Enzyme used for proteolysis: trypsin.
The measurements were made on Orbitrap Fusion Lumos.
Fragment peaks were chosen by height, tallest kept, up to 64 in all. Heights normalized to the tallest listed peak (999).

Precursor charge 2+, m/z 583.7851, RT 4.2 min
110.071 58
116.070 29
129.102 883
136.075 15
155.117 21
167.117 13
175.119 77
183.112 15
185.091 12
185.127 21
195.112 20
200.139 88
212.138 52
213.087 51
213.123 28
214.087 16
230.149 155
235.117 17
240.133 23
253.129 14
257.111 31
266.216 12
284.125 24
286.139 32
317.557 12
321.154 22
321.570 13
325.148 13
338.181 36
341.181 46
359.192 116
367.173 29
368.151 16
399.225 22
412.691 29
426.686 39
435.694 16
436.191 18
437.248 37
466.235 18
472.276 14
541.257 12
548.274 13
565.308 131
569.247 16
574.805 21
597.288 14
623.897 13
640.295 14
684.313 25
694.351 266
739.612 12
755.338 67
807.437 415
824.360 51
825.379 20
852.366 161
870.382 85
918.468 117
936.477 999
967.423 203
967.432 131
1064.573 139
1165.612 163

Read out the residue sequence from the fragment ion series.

For precursor m/z 583.7851 and charge 2+: neutral mass 1165.556 Da.

y series, read from the C-terminus, beginning at water plus a proton (19.018):
y1 116.070: +97.052 = P
y2 253.129: +137.059 = H
y ion 367.173: +114.044 = possibly N, or G + G
y ion 466.235: +99.062 = V
y ion 597.288: +131.053 = M
y ion 684.313: +87.025 = S
y ion 755.338: +71.025 = A
y ion 870.382: +115.044 = D
y ion 967.432: +97.050 = P
Intact peptide (MH+) less the final y ion: 199.13 = maybe A + K; order not shown

The steps fix [199.13 Da]PDASMV[114.044 Da]HP, where a mass stands for residues that they leave open.

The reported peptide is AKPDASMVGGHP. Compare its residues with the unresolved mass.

The gap of 199.13 is AK, calculated 199.132.
The gap of 114.044 is GG, calculated 114.043.
Its calculated mass is 1165.555 Da, and the precursor gives 1165.556.

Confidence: confident
Fragment annotation:
m/z 116.070: y1
m/z 253.129: y2
m/z 367.173: y4
m/z 466.235: y5
m/z 597.288: y6
m/z 684.313: y7
m/z 755.338: y8
m/z 870.382: y9
m/z 435.694: y9^2+
m/z 967.432: y10
m/z 548.274: y11^2+
m/z 200.139: b2
m/z 235.117: y2-H2O
m/z 852.366: y9-H2O
m/z 426.686: y9-H2O^2+
m/z 183.112: b2-NH3
m/z 110.071: Imm-H
Likely interfering peptide: TKEIEQVYR (2+, m/z 583.31): y1 175.119, b2 230.149, y2 338.181, b3 359.192, y3 437.248, b4 472.276, y4 565.308, y5 694.351, y6 807.437, y7 936.477, y8 1064.573